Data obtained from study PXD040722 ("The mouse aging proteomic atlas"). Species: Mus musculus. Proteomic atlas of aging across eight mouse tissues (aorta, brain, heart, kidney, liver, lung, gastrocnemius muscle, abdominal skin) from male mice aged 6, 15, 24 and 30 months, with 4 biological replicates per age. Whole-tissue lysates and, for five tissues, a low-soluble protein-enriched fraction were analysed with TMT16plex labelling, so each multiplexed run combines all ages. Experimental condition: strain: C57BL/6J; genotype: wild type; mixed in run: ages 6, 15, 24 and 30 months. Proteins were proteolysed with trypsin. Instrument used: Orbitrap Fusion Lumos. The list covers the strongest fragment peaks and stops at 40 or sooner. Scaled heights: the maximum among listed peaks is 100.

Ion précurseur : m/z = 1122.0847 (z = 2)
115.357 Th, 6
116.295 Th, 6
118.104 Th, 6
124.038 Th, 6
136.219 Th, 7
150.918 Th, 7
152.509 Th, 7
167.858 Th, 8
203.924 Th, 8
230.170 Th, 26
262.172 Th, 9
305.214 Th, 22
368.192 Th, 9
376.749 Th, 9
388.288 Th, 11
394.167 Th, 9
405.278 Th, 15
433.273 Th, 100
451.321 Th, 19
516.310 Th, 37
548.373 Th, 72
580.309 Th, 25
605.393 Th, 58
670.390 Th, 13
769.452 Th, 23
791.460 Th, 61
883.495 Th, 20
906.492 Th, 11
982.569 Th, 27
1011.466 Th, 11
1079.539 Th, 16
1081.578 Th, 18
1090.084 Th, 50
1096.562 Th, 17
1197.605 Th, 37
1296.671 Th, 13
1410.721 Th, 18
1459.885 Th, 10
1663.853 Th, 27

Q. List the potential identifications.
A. [TMTpro]-QM[Oxidation]PGVNVTW[Trp->Kynurenin]DGEGPK[TMTpro] - highly likely

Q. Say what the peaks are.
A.
- 451.32: y1
- 548.37: y2
- 605.39: y3
- 791.46: y5
- 906.49: y6
- 1096.56: y7
- 1197.61: y8
- 1296.67: y9
- 1410.72: y10
- 1663.85: y13
- 433.27: b1
- 580.31: b2
- 1079.54: y7-NH3
- 516.31: b2-CH4SO
- 670.39: b4-CH4SO
- 769.45: b5-CH4SO
- 883.50: b6-CH4SO
- 982.57: b7-CH4SO
- 405.28: a1
- 1090.08: parent-CH4SO++
- 368.19: internal PGVN
- 305.21: tag ion

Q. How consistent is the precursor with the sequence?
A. Computed m/z 1122.0847, giving 0.0 ppm error.

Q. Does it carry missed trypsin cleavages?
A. None were missed.

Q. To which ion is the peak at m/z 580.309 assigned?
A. Peak m/z 580.309 -> b2: the first 2 residues (QM), charge 1+.

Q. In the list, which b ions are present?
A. b1 and b2.